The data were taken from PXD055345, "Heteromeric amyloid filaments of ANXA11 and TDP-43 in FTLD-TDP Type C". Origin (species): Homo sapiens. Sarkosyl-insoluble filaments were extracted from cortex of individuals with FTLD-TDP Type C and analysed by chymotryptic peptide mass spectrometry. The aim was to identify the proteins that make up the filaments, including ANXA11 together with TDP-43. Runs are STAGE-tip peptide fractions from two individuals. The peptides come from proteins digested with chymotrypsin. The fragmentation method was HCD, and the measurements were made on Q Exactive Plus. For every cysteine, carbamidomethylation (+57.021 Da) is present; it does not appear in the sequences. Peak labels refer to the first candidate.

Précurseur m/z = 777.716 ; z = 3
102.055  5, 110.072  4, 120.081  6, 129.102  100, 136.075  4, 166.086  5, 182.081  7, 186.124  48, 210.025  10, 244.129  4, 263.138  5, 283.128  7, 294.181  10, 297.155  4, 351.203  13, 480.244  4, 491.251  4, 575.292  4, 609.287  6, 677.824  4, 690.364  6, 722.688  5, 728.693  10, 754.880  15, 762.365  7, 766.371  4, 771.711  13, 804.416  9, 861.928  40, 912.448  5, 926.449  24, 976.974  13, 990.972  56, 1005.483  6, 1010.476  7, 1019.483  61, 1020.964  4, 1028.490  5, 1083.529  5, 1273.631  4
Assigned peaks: 166.086 y1 | 294.181 y2 | 351.203 y3 | 480.244 y4 | 609.287 y5 | 491.251 b9++ | 690.364 b13++ | 754.880 b14++ | 804.416 b15++ | 861.928 b16++ | 926.449 b17++ | 990.972 b18++ | 1019.483 b19++ | 1083.529 b20++ | 1010.476 b19-H2O++ | 771.711 precursor-H2O+++ | 186.124 int GK | 102.055 imm. E | 110.072 imm. H | 120.081 imm. F
Suggested sequence: SQHARTSGRVAVEEVDEEGKF
Est. probability: 0.90
PTMs: none
Chemical formula: C97H155N31O36
Calculated mass: 2330.1251 Da
Explained intensity: 62%
Cleavages seen: 9 of 20
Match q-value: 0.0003
Measured neutral mass: 2330.126 Da
Residues whose order the peaks leave open: S1-R9, V10-E13